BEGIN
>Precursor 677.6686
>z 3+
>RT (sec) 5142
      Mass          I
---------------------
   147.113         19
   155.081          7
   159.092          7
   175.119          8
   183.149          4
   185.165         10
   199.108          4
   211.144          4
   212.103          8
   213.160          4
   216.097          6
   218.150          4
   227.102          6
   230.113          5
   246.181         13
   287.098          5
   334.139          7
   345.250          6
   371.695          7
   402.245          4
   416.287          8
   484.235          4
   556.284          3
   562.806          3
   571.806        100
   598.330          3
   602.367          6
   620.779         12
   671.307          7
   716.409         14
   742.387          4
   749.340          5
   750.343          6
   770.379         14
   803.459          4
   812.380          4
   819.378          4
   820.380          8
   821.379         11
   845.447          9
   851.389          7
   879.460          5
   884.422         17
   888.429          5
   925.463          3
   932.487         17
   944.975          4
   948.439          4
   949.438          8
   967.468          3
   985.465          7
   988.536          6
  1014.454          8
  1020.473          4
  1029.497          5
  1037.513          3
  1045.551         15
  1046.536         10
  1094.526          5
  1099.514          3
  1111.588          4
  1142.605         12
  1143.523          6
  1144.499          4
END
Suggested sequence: GGGDIRDVNTNSENWAVVK
Certainty: 99%
Mods: none
Elemental formula: C85H135N27O31
Calculated mass: 2029.9817 Da
Neutral mass: 2029.984 Da
Order not fixed by the main ion series: G1-D4, I5-R6
Ions assigned: y1 (147.113) | y2 (246.181) | y3 (345.250) | y4 (416.287) | y5 (602.367) | y6 (716.409) | y7 (845.447) | y8 (932.487) | y9 (1046.536) | b4 (287.098) | b6 (556.284) | b7 (671.307) | b8 (770.379) | b9 (884.422) | b10 (985.465) | b11 (1099.514) | y9-NH3 (1029.497) | b10-H2O (967.468) | b10-H2O++ (484.235) | a8 (742.387) | imm. W (159.092)

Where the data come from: Organisms in this study: Homo sapiens and Mus musculus. The proteins were cleaved with trypsin. The peptides were measured on Q Exactive.